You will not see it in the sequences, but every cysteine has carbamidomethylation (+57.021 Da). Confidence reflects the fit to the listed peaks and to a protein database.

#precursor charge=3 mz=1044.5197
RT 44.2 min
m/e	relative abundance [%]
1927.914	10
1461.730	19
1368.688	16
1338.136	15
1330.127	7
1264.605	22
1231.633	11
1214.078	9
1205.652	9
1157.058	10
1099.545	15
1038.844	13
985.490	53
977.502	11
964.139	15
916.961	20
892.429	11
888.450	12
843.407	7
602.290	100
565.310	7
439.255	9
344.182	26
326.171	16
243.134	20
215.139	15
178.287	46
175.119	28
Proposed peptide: IETLFTNDLDHGPYISETLRVDPTNDR 0.90
Modified residues: none; Elemental formula: C136H211N37O48; Precursor error: +5.3 ppm; Explained intensity: 71%; Cleavages seen: 12 of 26; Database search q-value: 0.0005; Observed mass: 3130.537 Da; Order taken from the database: I1-E2, L9-D10, P13-D22, P23-D26
Fragment annotation:
y1	175.119
y5	602.290
y15²⁺	888.450
y16²⁺	916.961
y17²⁺	985.490
y19²⁺	1099.545
y20²⁺	1157.058
y21²⁺	1214.078
y22²⁺	1264.605
y23²⁺	1338.136
b2	243.134
b3	344.182
b3-H2O	326.171
b4-H2O	439.255
b17-H2O	1927.914
a2	215.139
precursor-NH3³⁺	1038.844

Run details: The sample was prepared from Escherichia coli. Experimental condition: run type: fraction series; strain: K12; material: affinity pull-down eluate from cell lysate; genotype: SPA-tagged yacL; treatment: anti-FLAG pull-down, bait YacL; extract: sulfo-SDA crosslinked tryptic peptides, peptide size exclusion fraction; fraction: SEC fraction 06. Proteins were subjected to digestion with trypsin. Instrument | Orbitrap Fusion Lumos.